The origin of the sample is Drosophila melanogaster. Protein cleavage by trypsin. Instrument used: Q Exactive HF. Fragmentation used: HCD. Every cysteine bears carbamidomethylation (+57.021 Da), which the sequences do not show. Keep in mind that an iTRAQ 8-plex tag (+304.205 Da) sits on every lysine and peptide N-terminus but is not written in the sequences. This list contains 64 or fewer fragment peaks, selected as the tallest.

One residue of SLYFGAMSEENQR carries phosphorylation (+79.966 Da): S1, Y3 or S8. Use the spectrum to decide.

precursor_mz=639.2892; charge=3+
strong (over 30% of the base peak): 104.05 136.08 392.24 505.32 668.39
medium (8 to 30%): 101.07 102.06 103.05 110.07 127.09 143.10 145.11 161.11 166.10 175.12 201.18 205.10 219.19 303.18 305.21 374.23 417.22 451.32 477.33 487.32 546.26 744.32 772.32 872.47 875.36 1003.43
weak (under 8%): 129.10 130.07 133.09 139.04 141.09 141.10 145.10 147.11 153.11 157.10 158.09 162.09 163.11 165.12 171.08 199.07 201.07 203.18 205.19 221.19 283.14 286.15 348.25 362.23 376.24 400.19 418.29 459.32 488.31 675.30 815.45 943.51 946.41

It is S8, and not Y3, that fits b3+ at 668.39, b5+ at 872.47 and b6+ at 943.51. The assignment to S8 agrees with b1+ at 392.24, b2+ at 505.32 and b3+ at 668.39, while the assignment to S1 does not. The position is S8, as in SLYFGAMS[Phospho]EENQR.

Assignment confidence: near certain, 99%
Ions assigned: 175.12: y1+ +R; 303.18: y2+ +Q; 417.22: y3+ +N; 546.26: y4+ +E; 675.30: y5+ +E; 392.24: b1+ +S; 505.32: b2+ +L; 668.39: b3+ +Y; 815.45: b4+ +F; 872.47: b5+ +G; 943.51: b6+ +A; 158.09: y1-NH3+; 286.15: y2-NH3+; 400.19: y3-NH3+; 744.32: y6-H3PO4+; 875.36: y7-H3PO4+; 946.41: y8-H3PO4+; 1003.43: y9-H3PO4+; 487.32: b2-H2O+; 477.33: a2+; 205.10: internal FG; 101.07: imm Q; 102.06: imm E; 104.05: imm M; 136.08: imm Y; 305.21: cleaved tag